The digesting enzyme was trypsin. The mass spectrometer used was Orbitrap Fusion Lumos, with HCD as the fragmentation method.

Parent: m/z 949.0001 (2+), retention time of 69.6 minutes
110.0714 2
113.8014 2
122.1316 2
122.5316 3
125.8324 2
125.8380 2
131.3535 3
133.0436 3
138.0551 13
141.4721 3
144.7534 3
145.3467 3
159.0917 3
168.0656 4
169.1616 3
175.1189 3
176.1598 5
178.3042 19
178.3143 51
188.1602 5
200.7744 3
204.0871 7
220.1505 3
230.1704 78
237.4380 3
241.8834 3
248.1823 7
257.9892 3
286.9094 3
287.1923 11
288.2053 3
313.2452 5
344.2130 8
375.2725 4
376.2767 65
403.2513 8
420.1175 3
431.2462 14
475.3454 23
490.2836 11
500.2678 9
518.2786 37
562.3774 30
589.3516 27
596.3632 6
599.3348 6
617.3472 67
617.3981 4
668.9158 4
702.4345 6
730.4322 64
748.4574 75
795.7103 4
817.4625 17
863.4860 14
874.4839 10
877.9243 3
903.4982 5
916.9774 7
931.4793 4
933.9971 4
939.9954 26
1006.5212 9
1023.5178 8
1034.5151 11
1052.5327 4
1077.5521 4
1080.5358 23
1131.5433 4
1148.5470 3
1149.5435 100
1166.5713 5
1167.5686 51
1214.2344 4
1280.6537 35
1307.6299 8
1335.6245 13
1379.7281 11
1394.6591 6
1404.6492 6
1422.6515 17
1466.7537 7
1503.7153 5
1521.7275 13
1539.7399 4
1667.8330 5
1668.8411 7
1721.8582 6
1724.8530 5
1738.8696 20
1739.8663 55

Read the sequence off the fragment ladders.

With a charge of 2+, the precursor at m/z 949.0001 amounts to 1895.986 Da as a neutral molecule.

The y ladder begins at 19.018 (water plus a proton) and is read from the C-terminus:
y1 376.2767: +357.2589 = K(+229.16)
y2 475.3454: +99.0687 = V
y3 562.3774: +87.0320 = S
y4 748.4574: +186.0800 = W
y5 863.4860: +115.0286 = D
y6 1023.5178: +160.0318 = C(+57.02)
y7 1080.5358: +57.0180 = G
y8 1167.5686: +87.0328 = S
y9 1280.6537: +113.0851 = L/I
y10 1379.7281: +99.0744 = V
y11 1466.7537: +87.0256 = S
Beyond the last y ion, up to the whole peptide (MH+): 430.24 = a gap that may be N + S, after taking off the terminal +229.16 (this step gives no order)

b ladder from the N-terminus, baseline proton = 1.007:
b1 287.1923: +286.1850 = G with the terminal +229.16
b2 344.2130: +57.0207 = G
b3 431.2462: +87.0332 = S
b4 518.2786: +87.0324 = S
b5 617.3472: +99.0686 = V
b6 730.4322: +113.0850 = L/I
b7 817.4625: +87.0303 = S
b8 874.4839: +57.0214 = G
b9 1034.5151: +160.0312 = C(+57.02)
b10 1149.5435: +115.0284 = D
b11 1335.6245: +186.0810 = W
b12 1422.6515: +87.0270 = S
b13 1521.7275: +99.0760 = V
The last b ion falls 357.25 short of MH+ minus water, which corresponds to K(+229.16)

Peptide matched to the spectrum: [TMT6plex]-GGSSVISGC[Carbamidomethyl]DWSVK[TMT6plex], computed mass 1895.982 Da. These steps cannot tell L from I.

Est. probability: 0.99
Assigned peaks: 133.0436 = immonium C(cam) | 159.0917 = immonium W | 230.1704 = cleaved tag | 287.1923 = b(1) | 344.2130 = b(2) | 376.2767 = y(1) | 403.2513 = a(3) | 420.1175 = int. SGC[Carbamidomethyl]D | 431.2462 = b(3) | 475.3454 = y(2) | 490.2836 = a(4) | 500.2678 = b(4)-H2O | 518.2786 = b(4) | 562.3774 = y(3) | 589.3516 = a(5) | 599.3348 = b(5)-H2O | 617.3472 = b(5) | 702.4345 = a(6) | 730.4322 = b(6) | 748.4574 = y(4) | 817.4625 = b(7) | 863.4860 = y(5) | 874.4839 = b(8) | 939.9954 = precursor-H2O++ | 1006.5212 = a(9) | 1023.5178 = y(6) | 1034.5151 = b(9) | 1080.5358 = y(7) | 1131.5433 = b(10)-H2O | 1149.5435 = b(10) | 1167.5686 = y(8) | 1280.6537 = y(9) | 1307.6299 = a(11) | 1335.6245 = b(11) | 1379.7281 = y(10) | 1394.6591 = a(12) | 1404.6492 = b(12)-H2O | 1422.6515 = b(12) | 1466.7537 = y(11) | 1503.7153 = b(13)-H2O | 1521.7275 = b(13)